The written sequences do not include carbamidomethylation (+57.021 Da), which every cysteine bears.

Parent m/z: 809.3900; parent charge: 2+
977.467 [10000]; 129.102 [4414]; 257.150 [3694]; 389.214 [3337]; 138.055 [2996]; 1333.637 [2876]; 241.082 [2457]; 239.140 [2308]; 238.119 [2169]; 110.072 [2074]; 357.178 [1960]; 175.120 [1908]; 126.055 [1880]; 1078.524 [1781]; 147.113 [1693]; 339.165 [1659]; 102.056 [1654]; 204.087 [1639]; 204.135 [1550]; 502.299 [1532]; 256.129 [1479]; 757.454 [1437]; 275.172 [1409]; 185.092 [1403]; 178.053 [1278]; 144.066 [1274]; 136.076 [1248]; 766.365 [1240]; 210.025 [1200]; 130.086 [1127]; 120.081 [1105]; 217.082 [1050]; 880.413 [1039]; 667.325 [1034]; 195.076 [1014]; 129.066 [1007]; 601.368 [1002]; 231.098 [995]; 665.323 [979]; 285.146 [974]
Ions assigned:
* 175.120 = y1 +R
* 665.323 = y7
* 766.365 = y8 +T
* 880.413 = y9 +N
* 977.467 = y10 +P
* 1078.524 = y11 +T
* 1333.637 = y14 +PSA
* 667.325 = y14^2
* 285.146 = b2 +(+42.01)-EL
* 144.066 = a1
* 257.150 = a2
* 238.119 = PSA-H2O internal
* 256.129 = PSA internal
* 357.178 = PSAT internal
* 102.056 = immonium E
Possible sequences:
- (+42.01)-ELPSATPNTAGSSSTR - probable
Molecular formula: C65H108N20O28
Calculated mass: 1616.7642 Da
Error: +0.8 ppm
Intensity explained: 44%
Backbone bonds with an ion: 7 of 15
Protein match: Protein MENT (MENT, Q9BUN1)
Location: 123-138
Taxon: Homo sapiens
Order taken from the database: E1-L2, P3-A5, A10-T15

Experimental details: Organism of origin: Homo sapiens. Sample details: material: ejaculated spermatozoa. Digestion protease: trypsin. How were the ions fragmented? By HCD.